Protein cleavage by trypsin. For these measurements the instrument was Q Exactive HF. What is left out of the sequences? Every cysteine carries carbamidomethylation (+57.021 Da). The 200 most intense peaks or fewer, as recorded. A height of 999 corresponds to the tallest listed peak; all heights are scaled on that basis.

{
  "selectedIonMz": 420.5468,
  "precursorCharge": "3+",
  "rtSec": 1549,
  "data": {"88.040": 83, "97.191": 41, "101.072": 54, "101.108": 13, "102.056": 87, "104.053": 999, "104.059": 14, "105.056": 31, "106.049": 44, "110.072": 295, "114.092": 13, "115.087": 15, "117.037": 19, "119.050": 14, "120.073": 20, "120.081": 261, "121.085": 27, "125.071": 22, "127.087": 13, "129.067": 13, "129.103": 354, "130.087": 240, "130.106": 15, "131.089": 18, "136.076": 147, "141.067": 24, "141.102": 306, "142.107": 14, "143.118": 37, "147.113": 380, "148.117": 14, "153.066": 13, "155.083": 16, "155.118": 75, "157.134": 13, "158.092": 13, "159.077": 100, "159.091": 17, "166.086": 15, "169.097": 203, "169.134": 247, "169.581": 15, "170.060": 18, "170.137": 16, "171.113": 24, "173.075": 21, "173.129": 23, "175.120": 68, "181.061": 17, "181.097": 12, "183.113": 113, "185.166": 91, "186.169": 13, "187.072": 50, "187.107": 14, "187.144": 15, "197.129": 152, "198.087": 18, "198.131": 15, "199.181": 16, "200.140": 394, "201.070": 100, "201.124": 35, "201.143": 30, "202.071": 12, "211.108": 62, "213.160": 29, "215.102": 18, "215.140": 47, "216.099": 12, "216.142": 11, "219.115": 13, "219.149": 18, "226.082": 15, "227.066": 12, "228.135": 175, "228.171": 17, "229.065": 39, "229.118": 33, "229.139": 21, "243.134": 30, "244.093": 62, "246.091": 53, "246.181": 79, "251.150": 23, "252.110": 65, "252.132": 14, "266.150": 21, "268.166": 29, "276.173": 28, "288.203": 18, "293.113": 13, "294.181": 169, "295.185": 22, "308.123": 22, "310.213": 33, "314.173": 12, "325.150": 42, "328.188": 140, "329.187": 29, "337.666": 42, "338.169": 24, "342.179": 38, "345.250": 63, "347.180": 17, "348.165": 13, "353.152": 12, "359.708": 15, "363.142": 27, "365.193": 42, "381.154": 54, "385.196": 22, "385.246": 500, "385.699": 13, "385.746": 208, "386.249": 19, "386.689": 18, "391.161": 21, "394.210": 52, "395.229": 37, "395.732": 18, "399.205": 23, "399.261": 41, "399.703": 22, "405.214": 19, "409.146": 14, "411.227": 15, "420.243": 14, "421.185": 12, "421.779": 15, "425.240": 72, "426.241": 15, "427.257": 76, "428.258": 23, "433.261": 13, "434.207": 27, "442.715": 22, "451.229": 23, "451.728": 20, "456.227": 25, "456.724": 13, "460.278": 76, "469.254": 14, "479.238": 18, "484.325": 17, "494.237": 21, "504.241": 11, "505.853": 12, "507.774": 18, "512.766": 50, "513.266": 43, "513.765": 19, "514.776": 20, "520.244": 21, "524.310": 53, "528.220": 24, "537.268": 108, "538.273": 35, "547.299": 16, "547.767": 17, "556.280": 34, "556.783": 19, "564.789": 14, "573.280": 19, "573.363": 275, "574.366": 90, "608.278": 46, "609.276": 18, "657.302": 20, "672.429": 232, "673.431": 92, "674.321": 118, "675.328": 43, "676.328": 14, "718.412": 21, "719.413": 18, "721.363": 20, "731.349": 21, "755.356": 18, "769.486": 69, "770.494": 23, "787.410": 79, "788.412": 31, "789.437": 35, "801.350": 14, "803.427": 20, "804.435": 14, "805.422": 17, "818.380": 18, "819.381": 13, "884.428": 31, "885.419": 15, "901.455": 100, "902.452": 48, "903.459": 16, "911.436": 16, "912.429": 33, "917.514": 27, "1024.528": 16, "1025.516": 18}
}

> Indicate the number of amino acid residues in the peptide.
It contains 10 residues.

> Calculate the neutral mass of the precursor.
Applying (m/z − 1.00728) × 3 yields 1258.619 Da.

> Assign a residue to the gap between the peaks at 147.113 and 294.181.
Difference 147.068, in line with phenylalanine (F) (residue mass 147.068).

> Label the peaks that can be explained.
101.108: imm(K)
102.056: imm(E)
104.053: imm(M)
105.056: imm(M) isotope
110.072: imm(H)
120.081: imm(F)
121.085: imm(F) isotope
129.103: y1-18
130.087: y1-17
130.106: y1-18 isotope
131.089: y1-17 isotope
147.113: y1
148.117: y1 isotope
229.065: b2-17
246.091: b2
276.173: y2-18
294.181: y2
295.185: y2 isotope
337.666: y5(2+)
338.169: y5(2+) isotope
342.179: internal NLN
363.142: internal HNE-18
365.193: internal NLH
381.154: internal HNE
391.161: internal NEF
394.210: y6(2+)
405.214: y3-18
442.715: y7-17(2+)
451.229: y7(2+)
451.728: y7(2+) isotope
479.238: internal NLHN
494.237: internal LHNE
507.774: y8(2+)
520.244: y4-17
528.220: internal HNEF
537.268: y4
538.273: y4 isotope
556.280: y9-17(2+)
556.783: y9-17(2+) isotope
564.789: y9(2+)
657.302: y5-17
674.321: y5
675.328: y5 isotope
676.328: y5 2nd isotope
787.410: y6
788.412: y6 isotope
884.428: y7-17
901.455: y7
902.452: y7 isotope
903.459: y7 2nd isotope

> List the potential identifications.
MNLNLHNEFK
Conf.: very high
Lower-ranked matches: -